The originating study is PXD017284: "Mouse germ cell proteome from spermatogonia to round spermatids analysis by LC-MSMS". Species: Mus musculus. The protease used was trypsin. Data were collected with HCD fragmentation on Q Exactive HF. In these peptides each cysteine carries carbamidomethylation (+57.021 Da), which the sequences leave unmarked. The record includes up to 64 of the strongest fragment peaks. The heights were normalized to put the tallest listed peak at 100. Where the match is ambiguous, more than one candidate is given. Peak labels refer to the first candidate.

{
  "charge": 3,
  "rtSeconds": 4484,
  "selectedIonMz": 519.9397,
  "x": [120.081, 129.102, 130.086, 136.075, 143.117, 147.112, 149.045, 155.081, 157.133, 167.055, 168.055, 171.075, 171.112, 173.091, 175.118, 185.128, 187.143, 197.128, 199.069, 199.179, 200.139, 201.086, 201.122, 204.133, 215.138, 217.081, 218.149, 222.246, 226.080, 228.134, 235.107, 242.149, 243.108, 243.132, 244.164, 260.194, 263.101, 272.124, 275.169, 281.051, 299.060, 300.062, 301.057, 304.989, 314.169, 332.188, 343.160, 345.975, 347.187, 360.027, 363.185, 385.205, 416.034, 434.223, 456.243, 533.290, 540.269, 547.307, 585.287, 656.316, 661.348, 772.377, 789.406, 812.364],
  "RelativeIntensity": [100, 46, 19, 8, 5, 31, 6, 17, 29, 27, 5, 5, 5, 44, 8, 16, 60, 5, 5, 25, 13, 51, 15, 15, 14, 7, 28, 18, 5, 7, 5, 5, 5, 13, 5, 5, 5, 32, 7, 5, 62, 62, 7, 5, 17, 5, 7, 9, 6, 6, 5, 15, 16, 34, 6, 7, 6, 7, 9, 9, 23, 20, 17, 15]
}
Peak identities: 147.112 = y1+, 218.149 = y2+, 347.187 = y3+, 434.223 = y4+, 547.307 = y5+, 661.348 = y6+, 789.406 = y7+, 201.086 = b2+, 272.124 = b3+, 385.205 = b4+, 585.287 = b6+, 656.316 = b7+, 129.102 = y1-H2O+, 130.086 = y1-NH3+, 200.139 = y2-H2O+, 201.122 = y2-NH3+, 772.377 = y7-NH3+, 173.091 = a2+, 314.169 = int. EAL
Interpretation: AEALEAAIQNLSEAK, probability 0.99
Modifications: none; Molecular formula: C66H112N18O25; Error: -4.7 ppm; Matched intensity: 40%; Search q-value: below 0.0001; Protein: Anaphase-promoting complex subunit 5 (Anapc5, Q8BTZ4); Position in protein: 669-683; Observed mass: 1556.797 Da